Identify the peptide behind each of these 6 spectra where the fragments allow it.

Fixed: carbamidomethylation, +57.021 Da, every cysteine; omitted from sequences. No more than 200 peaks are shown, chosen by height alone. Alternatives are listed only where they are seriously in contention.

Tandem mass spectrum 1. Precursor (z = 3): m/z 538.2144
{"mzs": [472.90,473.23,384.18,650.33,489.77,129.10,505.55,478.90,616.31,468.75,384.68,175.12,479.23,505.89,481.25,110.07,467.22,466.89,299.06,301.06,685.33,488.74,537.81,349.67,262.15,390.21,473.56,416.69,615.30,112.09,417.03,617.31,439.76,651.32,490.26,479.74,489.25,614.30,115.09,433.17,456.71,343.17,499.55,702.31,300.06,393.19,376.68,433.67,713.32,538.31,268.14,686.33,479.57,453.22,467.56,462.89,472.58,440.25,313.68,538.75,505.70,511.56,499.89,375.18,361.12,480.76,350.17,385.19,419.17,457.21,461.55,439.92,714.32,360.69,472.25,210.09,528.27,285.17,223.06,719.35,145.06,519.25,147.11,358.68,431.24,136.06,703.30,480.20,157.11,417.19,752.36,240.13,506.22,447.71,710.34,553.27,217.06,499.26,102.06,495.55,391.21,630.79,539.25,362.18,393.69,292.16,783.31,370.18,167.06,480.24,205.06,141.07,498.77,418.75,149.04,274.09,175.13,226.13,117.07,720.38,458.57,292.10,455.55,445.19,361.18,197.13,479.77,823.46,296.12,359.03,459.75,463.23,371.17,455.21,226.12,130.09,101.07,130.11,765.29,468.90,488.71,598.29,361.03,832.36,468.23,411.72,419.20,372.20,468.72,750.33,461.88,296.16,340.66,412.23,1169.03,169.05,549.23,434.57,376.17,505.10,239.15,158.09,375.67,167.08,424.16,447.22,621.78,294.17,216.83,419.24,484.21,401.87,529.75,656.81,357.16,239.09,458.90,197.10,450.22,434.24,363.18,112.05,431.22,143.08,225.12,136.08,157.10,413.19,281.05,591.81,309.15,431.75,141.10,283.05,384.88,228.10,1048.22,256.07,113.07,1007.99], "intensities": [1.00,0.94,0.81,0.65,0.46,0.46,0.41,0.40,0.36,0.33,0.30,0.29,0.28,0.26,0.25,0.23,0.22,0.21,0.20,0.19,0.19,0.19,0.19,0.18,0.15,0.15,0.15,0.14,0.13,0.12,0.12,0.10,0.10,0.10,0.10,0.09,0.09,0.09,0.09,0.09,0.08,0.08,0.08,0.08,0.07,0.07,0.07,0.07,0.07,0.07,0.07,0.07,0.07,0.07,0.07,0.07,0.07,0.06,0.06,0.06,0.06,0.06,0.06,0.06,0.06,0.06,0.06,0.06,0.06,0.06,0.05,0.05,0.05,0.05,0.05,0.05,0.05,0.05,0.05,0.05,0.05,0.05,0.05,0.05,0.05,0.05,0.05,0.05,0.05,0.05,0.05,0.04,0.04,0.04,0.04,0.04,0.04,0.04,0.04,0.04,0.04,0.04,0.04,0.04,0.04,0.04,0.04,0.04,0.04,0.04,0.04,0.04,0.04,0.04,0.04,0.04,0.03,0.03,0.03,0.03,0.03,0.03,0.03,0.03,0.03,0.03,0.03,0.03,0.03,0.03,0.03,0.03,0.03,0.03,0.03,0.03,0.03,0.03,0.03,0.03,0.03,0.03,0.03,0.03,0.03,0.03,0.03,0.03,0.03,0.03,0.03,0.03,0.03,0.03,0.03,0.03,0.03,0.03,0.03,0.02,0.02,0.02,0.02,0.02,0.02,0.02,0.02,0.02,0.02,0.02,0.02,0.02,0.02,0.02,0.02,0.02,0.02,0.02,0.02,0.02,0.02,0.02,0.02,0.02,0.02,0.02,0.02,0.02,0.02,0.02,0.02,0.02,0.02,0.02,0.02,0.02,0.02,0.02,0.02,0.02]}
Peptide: SGS[Phospho]RGRDS[Phospho]PYQSR
P(correct): 0.55
Next best: S[Phospho]GSRGRDS[Phospho]PYQSR (confidence 0.40)
The peaks do not settle the modification site.
What each peak is for the first candidate: 101.07 -> imm Q, 112.09 -> imm R-NH3, 117.07 -> a(2)+, 136.08 -> imm Y, 145.06 -> b(2)+, 157.11 -> y(1)-H2O+, 158.09 -> y(1)-NH3+, 175.12 -> y(1)+, 262.15 -> y(2)+, 292.16 -> b(6)-H3PO4++, 349.67 -> b(7)-H3PO4++, 350.17 -> b(7)-H3PO4++ M+1, 370.18 -> b(4)-H3PO4+, 372.20 -> y(3)-H2O+, 390.21 -> y(3)+, 391.21 -> y(3)+ M+1, 433.17 -> b(8)-H3PO4++, 433.67 -> b(8)-H3PO4++ M+1, 505.55 -> parent-H3PO4+++, 505.89 -> parent-H3PO4+++ M+1, 506.22 -> parent-H3PO4+++ M+2, 553.27 -> y(4)+, 650.33 -> y(5)+, 651.32 -> y(5)+ M+1, 719.35 -> y(6)-H3PO4+

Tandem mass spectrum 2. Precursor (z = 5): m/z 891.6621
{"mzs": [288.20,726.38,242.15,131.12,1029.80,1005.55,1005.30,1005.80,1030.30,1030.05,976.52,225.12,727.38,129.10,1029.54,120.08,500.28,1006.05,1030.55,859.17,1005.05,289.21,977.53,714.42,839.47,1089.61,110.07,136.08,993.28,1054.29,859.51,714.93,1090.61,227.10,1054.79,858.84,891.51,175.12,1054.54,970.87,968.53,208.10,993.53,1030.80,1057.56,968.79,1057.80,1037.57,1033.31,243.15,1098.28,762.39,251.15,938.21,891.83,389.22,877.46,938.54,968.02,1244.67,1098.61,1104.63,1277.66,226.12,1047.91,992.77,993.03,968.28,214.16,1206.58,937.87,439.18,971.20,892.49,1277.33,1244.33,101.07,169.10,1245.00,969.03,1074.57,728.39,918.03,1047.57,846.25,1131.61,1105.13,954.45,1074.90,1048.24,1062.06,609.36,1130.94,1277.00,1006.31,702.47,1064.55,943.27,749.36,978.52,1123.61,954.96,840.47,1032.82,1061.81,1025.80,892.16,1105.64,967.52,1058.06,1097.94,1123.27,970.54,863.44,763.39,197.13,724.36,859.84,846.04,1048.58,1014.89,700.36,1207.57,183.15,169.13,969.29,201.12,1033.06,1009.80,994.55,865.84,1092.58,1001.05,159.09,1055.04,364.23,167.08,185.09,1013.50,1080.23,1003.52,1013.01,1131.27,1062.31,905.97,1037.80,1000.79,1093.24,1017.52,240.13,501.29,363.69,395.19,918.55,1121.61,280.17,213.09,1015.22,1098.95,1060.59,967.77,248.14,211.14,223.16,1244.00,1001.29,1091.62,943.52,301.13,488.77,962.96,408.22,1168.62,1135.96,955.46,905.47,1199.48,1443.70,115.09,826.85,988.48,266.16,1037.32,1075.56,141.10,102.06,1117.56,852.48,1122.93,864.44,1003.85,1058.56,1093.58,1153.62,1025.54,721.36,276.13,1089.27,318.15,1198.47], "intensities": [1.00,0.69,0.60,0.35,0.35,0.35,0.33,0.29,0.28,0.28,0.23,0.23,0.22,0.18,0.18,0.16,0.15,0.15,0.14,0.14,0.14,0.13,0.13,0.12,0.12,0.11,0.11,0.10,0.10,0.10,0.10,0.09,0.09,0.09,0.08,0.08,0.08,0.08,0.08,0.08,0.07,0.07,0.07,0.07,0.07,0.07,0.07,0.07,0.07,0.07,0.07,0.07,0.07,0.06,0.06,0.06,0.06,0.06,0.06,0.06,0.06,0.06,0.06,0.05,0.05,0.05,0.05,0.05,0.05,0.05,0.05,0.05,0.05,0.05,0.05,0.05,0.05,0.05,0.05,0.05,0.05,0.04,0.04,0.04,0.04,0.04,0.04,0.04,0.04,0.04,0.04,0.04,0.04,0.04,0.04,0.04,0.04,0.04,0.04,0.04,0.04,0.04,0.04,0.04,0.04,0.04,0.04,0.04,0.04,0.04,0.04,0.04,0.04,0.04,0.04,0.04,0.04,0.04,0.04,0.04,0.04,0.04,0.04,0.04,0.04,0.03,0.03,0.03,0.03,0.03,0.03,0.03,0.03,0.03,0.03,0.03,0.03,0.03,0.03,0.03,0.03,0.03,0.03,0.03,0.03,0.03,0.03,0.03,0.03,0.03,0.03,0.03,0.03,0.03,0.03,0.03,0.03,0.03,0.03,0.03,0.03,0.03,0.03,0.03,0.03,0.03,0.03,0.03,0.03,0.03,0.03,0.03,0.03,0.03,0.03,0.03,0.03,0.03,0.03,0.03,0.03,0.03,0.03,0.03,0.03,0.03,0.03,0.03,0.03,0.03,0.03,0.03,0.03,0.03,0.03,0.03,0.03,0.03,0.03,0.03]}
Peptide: unidentified

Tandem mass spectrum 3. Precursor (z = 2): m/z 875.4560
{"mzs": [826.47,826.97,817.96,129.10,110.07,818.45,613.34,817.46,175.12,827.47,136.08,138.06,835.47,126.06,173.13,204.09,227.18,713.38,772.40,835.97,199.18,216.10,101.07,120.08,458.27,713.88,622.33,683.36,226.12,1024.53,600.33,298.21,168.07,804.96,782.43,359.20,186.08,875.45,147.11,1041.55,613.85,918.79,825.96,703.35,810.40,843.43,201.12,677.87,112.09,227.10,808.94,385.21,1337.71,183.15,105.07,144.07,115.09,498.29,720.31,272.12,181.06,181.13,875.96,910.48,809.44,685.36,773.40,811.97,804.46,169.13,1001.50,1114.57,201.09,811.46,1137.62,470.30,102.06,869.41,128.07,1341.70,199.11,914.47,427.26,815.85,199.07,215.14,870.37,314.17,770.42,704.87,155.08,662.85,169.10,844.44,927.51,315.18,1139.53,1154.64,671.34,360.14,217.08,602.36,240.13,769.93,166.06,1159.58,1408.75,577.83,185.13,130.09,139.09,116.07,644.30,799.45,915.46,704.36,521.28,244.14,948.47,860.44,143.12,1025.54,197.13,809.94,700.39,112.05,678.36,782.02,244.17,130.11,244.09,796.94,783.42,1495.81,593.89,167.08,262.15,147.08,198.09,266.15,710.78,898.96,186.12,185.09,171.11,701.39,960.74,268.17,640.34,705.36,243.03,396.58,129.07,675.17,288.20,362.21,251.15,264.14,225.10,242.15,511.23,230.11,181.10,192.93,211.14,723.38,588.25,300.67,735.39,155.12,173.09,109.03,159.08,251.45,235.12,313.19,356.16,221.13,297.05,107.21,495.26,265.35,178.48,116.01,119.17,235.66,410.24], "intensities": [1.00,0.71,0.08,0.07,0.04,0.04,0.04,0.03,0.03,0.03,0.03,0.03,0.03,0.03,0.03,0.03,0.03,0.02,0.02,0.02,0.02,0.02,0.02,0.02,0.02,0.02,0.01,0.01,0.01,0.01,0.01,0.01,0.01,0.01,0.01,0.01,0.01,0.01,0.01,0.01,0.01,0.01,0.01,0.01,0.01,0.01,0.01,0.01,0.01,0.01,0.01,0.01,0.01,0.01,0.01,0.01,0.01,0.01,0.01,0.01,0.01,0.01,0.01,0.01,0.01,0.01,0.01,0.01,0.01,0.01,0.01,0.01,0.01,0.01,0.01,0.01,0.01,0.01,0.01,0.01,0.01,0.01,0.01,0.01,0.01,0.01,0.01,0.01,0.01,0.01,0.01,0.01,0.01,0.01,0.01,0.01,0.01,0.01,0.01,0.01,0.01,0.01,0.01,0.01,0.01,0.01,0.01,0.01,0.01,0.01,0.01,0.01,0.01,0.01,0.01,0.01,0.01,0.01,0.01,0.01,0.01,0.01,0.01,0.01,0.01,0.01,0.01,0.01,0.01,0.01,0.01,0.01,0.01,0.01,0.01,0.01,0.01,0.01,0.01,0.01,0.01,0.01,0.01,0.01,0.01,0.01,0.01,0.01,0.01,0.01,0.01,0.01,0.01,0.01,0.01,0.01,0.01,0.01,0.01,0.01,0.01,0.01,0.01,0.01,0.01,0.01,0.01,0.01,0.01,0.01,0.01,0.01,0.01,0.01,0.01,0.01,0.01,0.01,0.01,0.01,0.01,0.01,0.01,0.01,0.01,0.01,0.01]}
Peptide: no reliable match

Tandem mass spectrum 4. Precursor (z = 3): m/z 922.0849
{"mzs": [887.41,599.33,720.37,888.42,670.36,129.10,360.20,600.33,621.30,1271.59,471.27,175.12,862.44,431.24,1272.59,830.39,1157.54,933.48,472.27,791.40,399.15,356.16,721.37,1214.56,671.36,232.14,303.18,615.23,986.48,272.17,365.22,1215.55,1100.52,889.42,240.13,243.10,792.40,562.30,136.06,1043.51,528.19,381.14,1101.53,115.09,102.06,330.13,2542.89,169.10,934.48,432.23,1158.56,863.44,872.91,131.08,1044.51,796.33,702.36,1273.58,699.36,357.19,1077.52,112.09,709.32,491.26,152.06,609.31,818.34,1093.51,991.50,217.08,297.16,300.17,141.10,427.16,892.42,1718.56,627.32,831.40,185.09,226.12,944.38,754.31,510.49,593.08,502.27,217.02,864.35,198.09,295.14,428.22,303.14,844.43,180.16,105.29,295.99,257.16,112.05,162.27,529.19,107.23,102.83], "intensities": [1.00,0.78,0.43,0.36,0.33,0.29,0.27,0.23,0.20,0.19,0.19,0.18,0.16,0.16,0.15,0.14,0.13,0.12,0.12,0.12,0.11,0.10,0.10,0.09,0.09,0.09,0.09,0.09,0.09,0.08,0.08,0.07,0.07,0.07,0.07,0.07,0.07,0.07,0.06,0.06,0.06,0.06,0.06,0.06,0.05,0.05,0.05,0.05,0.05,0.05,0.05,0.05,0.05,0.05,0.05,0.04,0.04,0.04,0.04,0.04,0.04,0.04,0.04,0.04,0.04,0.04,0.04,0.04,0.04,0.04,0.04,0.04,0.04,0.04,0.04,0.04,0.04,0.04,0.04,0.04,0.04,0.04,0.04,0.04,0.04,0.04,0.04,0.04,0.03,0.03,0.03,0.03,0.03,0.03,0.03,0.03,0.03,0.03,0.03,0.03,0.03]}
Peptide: unidentified

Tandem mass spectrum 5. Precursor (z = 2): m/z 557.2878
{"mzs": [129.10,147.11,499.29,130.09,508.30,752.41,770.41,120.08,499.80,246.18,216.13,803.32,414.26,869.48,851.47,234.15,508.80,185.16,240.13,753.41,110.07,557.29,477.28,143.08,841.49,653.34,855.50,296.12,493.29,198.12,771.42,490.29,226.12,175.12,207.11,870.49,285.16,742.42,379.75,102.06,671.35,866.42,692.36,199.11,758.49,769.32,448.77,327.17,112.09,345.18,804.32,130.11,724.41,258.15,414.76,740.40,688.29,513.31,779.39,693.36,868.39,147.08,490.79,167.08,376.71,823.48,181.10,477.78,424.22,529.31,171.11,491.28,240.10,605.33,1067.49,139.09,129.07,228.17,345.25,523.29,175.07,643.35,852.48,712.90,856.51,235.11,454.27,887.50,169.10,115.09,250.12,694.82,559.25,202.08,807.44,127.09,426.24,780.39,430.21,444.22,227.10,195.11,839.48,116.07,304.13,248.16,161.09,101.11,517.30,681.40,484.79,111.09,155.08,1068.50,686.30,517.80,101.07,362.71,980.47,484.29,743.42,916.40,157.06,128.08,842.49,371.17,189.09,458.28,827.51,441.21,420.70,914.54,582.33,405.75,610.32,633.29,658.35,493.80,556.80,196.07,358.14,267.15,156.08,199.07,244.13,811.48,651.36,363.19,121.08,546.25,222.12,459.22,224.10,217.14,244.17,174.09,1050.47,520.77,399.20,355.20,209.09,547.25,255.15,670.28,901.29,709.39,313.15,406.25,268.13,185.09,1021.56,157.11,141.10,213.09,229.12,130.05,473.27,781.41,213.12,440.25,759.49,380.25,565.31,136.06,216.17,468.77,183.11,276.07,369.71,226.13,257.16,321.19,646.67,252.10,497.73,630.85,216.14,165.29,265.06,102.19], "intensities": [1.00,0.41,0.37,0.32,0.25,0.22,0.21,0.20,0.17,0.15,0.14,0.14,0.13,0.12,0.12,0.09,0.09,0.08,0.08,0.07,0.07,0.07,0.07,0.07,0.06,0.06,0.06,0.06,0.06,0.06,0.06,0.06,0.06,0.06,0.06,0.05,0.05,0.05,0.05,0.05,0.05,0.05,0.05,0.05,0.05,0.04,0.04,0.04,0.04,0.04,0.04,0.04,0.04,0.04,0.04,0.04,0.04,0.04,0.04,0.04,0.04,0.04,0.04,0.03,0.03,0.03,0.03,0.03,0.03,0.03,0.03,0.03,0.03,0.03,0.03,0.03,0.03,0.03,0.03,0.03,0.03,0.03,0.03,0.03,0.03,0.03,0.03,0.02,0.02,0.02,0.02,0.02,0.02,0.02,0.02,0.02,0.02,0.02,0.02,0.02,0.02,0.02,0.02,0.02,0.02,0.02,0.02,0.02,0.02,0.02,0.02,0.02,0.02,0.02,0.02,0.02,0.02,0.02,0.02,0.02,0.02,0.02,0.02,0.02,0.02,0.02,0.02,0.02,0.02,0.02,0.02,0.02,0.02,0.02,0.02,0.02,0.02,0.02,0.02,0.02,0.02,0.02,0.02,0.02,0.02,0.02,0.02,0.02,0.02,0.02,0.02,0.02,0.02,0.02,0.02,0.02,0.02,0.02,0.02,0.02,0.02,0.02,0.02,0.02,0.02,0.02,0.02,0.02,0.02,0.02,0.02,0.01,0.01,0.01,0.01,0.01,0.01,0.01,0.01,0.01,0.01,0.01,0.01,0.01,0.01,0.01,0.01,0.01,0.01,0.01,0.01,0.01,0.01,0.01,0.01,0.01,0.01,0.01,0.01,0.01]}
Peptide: none found

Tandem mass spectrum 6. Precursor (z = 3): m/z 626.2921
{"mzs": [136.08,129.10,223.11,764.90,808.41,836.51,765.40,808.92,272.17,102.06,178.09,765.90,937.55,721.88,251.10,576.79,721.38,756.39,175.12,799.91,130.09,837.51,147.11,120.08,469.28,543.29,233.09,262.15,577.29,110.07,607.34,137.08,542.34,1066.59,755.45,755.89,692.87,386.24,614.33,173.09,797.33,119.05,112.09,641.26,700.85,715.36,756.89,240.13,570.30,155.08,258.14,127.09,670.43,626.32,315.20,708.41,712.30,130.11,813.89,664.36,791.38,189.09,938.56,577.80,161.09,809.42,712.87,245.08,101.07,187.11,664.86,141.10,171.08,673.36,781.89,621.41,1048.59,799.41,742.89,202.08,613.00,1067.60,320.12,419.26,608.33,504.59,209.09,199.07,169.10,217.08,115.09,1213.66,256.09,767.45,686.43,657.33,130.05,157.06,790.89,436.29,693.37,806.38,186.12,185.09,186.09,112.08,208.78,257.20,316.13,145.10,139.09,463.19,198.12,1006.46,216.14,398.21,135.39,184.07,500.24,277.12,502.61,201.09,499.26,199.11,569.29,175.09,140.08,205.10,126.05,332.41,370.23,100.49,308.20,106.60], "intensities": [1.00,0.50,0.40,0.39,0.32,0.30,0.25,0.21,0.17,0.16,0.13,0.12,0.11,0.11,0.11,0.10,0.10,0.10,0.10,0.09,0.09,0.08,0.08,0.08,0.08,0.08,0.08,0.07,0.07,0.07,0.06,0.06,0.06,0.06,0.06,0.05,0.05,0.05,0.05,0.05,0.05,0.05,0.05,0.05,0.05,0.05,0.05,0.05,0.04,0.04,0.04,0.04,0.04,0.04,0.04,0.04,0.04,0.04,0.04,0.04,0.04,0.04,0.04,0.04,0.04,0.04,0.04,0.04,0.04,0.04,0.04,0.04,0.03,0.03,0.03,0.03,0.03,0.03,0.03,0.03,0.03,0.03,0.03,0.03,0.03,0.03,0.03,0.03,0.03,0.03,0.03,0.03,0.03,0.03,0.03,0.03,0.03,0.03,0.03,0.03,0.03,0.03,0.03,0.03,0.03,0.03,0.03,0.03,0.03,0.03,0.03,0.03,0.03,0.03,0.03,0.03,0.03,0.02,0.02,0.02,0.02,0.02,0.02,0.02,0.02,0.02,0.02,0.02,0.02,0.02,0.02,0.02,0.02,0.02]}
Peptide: YSSGGNFETPS[Phospho]KRAPAK
P(correct): 0.60
Next best: YSSGGNFET[Phospho]PSKRAPAK (confidence 0.40)
The peaks do not settle the modification site.
What each peak is for the first candidate: 102.06 -> imm E, 112.09 -> imm R-NH3, 120.08 -> imm F, 129.10 -> y(1)-H2O+, 130.09 -> y(1)-NH3+, 130.11 -> y(1)-H2O+ M+1, 136.08 -> imm Y, 137.08 -> imm Y M+1, 141.10 -> int. AP-CO, 147.11 -> y(1)+, 169.10 -> int. AP, 184.07 -> int. SGG-H2O, 199.11 -> int. TP, 202.08 -> int. SGG, 223.11 -> a(2)+, 233.09 -> b(2)-H2O+, 240.13 -> int. APA, 251.10 -> b(2)+, 277.12 -> int. FE, 315.20 -> y(3)+, 316.13 -> int. SGGN, 320.12 -> b(3)-H2O+, 370.23 -> y(7)-H3PO4++, 386.24 -> y(4)+, 469.28 -> y(9)-H3PO4++, 542.34 -> y(5)+, 607.34 -> y(11)-H3PO4++, 664.36 -> y(12)-H3PO4++, 664.86 -> y(12)-H3PO4++ M+1, 670.43 -> y(6)+, 692.87 -> y(13)-H3PO4++, 693.37 -> y(13)-H3PO4++ M+1, 721.38 -> y(14)-H3PO4++, 721.88 -> y(14)-H3PO4++ M+1, 764.90 -> y(15)-H3PO4++, 765.40 -> y(15)-H3PO4++ M+1, 765.90 -> y(15)-H3PO4++ M+2, 808.41 -> y(16)-H3PO4++, 808.92 -> y(16)-H3PO4++ M+1, 809.42 -> y(16)-H3PO4++ M+2, 813.89 -> y(15)++, 836.51 -> y(8)-H3PO4+, 837.51 -> y(8)-H3PO4+ M+1, 937.55 -> y(9)-H3PO4+, 938.56 -> y(9)-H3PO4+ M+1, 1066.59 -> y(10)-H3PO4+, 1067.60 -> y(10)-H3PO4+ M+1, 1213.66 -> y(11)-H3PO4+

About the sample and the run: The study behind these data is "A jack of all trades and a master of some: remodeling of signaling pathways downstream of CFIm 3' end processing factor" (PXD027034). The sample was obtained from Homo sapiens. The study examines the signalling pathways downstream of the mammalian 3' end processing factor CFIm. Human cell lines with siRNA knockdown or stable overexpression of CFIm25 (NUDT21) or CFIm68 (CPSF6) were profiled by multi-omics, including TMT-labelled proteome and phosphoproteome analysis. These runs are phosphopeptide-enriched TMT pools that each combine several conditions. Mass spectrometer used: Q Exactive HF.